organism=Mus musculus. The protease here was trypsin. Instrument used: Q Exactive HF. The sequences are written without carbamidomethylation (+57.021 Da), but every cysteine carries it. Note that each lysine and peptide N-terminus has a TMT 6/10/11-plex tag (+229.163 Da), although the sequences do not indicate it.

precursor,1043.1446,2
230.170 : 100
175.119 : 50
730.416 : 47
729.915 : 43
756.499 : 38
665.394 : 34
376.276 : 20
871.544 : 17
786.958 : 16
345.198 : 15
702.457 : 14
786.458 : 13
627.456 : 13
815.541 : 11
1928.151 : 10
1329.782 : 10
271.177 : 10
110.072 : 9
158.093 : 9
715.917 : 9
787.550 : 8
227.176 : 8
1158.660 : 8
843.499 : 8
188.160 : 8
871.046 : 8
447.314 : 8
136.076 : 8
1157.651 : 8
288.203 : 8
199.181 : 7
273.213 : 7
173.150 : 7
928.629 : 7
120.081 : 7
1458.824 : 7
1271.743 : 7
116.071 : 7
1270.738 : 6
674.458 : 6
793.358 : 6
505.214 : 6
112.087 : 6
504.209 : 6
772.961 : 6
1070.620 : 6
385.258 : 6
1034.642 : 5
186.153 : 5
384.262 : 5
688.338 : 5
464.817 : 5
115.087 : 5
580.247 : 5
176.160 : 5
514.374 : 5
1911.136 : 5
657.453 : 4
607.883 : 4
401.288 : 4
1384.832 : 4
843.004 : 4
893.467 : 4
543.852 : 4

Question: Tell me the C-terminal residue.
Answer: Arginine, R.

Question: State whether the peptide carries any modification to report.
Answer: No modifications to list.

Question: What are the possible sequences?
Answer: DKLLSAQDEILLLR
ID confidence: confident, 99%

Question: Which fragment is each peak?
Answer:
175.119  y(1)
288.203  y(2)
401.288  y(3)
514.374  y(4)
627.456  y(5)
756.499  y(6)
1070.620  y(9)
1157.651  y(10)
1270.738  y(11)
871.046  y(13)(2+)
345.198  b(1)
702.457  b(2)
815.541  b(3)
928.629  b(4)
607.883  b(7)(2+)
1329.782  b(8)
665.394  b(8)(2+)
1458.824  b(9)
729.915  b(9)(2+)
786.458  b(10)(2+)
843.004  b(11)(2+)
158.093  y(1)-NH3
271.177  y(2)-NH3
384.262  y(3)-NH3
674.458  a(2)
787.550  a(3)
199.181  internal LL-CO
227.176  internal LL
112.087  imm R-NH3
230.170  tag ion
730.416  b(9)(2+) M+1
786.958  b(10)(2+) M+1
843.499  b(11)(2+) M+1
1158.660  y(10) M+1
1271.743  y(11) M+1

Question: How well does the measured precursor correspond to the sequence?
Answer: Computed m/z 1043.1378, giving +6.5 ppm error.

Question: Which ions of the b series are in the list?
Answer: b1, b2, b3, b4, b7, b8, b9, b10 and b11.

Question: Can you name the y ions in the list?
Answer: y1, y2, y3, y4, y5, y6, y9, y10, y11 and y13.

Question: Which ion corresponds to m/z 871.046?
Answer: m/z 871.046 is identified as y(13)(2+), representing the last 13 residues (KLLSAQDEILLLR), charge 2+.